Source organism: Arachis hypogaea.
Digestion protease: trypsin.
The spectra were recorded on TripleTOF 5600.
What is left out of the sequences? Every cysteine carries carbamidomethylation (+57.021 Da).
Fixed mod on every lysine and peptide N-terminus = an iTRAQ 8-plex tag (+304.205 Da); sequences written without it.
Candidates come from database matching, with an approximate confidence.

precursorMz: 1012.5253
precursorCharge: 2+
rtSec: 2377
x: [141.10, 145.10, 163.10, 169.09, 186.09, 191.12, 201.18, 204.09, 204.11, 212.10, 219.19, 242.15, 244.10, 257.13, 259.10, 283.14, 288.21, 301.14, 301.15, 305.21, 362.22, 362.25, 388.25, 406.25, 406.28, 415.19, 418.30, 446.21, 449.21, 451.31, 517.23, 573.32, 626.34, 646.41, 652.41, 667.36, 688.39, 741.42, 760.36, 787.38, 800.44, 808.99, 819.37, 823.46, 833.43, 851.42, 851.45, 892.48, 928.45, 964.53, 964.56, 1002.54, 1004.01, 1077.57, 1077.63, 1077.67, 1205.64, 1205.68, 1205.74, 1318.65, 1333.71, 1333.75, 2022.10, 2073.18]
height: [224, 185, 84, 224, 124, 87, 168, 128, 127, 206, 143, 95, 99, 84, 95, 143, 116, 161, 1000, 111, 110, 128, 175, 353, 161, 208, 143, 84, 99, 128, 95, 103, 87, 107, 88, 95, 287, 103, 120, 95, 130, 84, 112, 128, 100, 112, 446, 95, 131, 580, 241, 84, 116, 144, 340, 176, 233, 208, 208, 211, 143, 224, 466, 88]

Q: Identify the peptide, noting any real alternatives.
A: TPNAYILQQFENPAN [0.99]

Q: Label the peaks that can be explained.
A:
283.14	y3-18
301.15	y3
415.19	y4
688.39	b4
819.37	y7
823.46	a5
833.43	b5-18
851.45	b5
964.53	b6
1004.01	parent-17(2+)
1077.63	b7
1205.68	b8
1318.65	y11-18
1333.75	b9